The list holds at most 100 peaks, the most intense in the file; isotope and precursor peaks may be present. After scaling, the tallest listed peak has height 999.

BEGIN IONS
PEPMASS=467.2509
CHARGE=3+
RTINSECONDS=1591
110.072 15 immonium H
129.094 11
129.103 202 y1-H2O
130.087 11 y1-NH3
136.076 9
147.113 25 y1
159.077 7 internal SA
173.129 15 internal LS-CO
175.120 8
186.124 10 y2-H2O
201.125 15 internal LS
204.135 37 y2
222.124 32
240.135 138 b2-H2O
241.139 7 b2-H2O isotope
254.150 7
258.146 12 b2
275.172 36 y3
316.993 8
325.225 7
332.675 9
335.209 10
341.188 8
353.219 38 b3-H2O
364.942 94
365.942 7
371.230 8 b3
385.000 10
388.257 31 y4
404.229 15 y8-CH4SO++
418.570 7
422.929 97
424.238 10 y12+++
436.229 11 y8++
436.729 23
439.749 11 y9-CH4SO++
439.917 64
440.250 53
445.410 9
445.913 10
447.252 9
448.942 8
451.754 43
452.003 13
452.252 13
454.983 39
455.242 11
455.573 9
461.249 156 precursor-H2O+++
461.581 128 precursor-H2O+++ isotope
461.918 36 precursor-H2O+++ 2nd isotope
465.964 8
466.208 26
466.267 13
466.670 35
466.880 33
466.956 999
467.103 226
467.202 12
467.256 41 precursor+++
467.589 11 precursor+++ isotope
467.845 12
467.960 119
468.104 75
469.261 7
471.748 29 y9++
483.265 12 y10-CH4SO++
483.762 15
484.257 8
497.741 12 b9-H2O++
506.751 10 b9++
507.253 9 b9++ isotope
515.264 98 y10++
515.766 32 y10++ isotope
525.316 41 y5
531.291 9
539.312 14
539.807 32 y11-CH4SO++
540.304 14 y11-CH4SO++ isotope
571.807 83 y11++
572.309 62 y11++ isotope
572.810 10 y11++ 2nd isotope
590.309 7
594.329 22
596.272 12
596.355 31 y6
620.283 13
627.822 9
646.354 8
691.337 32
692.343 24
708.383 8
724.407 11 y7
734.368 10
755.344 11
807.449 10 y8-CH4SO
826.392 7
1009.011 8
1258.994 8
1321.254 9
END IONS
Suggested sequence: EKLSAM[Oxidation]QAHLAGK
Posterior probability: 0.99
Molecular formula: C59H102N18O19S | Matched intensity: 39% | Protein match: Forkhead box protein P3 (FOXP3, Q9BZS1)

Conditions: The biological source of the sample is Homo sapiens. Digestion was done with trypsin. Fragmentation was done with HCD.